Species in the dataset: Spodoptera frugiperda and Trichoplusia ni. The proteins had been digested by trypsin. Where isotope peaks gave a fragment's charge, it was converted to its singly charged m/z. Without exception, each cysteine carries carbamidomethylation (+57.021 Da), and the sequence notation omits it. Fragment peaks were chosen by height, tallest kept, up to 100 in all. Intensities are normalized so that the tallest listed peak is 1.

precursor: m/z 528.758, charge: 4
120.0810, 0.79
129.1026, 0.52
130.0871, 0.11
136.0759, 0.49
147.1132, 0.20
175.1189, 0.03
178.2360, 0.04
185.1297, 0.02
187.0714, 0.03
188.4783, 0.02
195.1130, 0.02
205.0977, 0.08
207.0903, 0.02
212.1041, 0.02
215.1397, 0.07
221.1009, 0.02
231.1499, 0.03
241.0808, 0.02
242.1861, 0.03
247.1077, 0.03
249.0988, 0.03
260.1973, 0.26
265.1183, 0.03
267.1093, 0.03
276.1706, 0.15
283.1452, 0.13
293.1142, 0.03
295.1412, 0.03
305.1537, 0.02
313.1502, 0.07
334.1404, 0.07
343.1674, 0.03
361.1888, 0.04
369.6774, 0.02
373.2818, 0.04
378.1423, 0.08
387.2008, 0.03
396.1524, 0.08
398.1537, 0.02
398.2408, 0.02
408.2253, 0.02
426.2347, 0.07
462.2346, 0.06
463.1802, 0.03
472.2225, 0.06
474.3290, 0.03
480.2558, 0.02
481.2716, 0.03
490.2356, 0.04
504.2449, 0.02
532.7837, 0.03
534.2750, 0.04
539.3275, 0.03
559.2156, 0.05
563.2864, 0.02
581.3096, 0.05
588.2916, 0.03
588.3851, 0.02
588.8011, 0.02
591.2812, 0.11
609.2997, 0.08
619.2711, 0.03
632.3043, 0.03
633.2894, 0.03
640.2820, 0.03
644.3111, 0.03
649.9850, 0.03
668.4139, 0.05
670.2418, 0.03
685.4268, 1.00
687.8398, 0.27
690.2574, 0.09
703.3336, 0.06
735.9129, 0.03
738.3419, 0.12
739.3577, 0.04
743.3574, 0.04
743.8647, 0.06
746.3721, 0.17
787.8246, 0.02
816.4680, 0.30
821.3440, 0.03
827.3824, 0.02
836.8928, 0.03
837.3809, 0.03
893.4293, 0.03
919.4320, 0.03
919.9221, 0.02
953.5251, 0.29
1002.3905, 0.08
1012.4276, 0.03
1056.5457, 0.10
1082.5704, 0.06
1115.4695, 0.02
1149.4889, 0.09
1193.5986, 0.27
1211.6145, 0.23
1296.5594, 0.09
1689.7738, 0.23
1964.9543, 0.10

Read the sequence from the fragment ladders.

The 4+ precursor ion, m/z 528.758, has neutral mass 2111.003 Da.

y series, read from the C-terminus, beginning at water plus a proton (19.018):
y1 147.1132: +128.0954 = K
y2 260.1973: +113.0841 = L/I
y3 373.2818: +113.0845 = L/I
y4 474.3290: +101.0472 = T
y6 685.4268: +211.0978 = perhaps N + P (order unknown)
y7 816.4680: +131.0412 = M
y8 953.5251: +137.0571 = H
y9 1082.5704: +129.0453 = E
y10 1211.6145: +129.0441 = E
y 1689.7738: +478.1593 = a gap, not read here
y 1964.9543: +275.1805 = perhaps F + K (order unknown)
MH+ - last y ion: 147.06 = F

Starting from a proton (1.007), the b series reads from the N-terminus:
b2 276.1706: +275.1633 = perhaps F + K (order unknown)
b4 480.2558: +204.0852 = perhaps F + G (order unknown)
b5 609.2997: +129.0439 = E
b6 738.3419: +129.0422 = E
b 1296.5594: +558.2175 = a gap, not read here

Joining the ladders at b 276.1706 and y 1964.9543: 128.11 = K
Joining the ladders at b 276.1706 and y 1689.7738: 147.07 = F
Joining the ladders at b 480.2558 and y 1689.7738: 57.01 = G
Joining the ladders at b 738.3419 and y 1211.6145: 163.06 = Y

These singly charged ions give only part of the sequence: FKFGEEYEEHM[gap 211.0978]TLLK. Mass does not tell L from I, so L stands for either.

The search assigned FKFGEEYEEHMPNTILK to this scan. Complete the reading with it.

211.0978 = PN (calculated 211.096)
The peptide's calculated mass is 2111.003 Da.

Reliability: 99%
Fragment annotation:
* 685.4268 = y6
* 120.0810 = Imm-F
* 129.1026 = y1-18
* 136.0759 = Imm-Y
* 816.4680 = y7
* 953.5251 = y8
* 1193.5986 = y10-18
* 687.8398 = y11^2
* 260.1973 = y2
* 1689.7738 = y14
* 1211.6145 = y10
* 147.1132 = y1
* 276.1706 = b2
* 738.3419 = b6
* 130.0871 = y1-17
* 1964.9543 = y16
* 1296.5594 = b10
* 609.2997 = b5
* 205.0977 = internal-FG
* 378.1423 = internal-EEH-18
* 396.1524 = internal-EEH
* 334.1404 = internal-FGE
* 313.1502 = internal-PNT
* 426.2347 = internal-PNTI
* 215.1397 = internal-TI
* 743.8647 = y12-18^2 iso1
* 462.2346 = internal-KFGE
* 1082.5704 = y9
* 559.2156 = internal-YEEH
* 581.3096 = a5
* 373.2818 = y3
* 743.3574 = y12-18^2
* 532.7837 = y9-18^2
* 242.1861 = y2-18
* 267.1093 = internal-EH
* 474.3290 = y4
* 293.1142 = internal-EY
* 265.1183 = internal-EY-28
* 249.0988 = internal-EH-18
* 463.1802 = internal-FGEE
* 295.1412 = internal-PNT-18
* 836.8928 = y14-17^2
* 187.0714 = internal-GE
* 369.6774 = b6^2
* 480.2558 = b4
* 305.1537 = b5^2
* 212.1041 = internal-PN